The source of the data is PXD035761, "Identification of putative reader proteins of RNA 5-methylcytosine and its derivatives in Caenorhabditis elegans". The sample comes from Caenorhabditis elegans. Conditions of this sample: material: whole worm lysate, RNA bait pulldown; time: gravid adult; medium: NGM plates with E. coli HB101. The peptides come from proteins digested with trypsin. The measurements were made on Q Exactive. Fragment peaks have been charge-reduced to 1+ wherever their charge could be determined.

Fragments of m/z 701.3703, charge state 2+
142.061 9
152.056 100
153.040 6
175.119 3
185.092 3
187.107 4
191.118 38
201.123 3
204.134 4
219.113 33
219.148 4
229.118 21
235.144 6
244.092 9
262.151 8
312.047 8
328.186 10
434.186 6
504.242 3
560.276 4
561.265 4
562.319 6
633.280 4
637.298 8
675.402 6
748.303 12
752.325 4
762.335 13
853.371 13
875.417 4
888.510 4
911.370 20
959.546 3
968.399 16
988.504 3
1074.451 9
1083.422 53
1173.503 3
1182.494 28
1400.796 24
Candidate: LTQALLSNPSDSR [90%]
Explained intensity: 7%
Cleavages seen: 6 of 12
Species: Caenorhabditis elegans
Fragment ions: y7 762.34, y2 262.15, y5 561.27, y8 875.42, y1 175.12, y9 988.50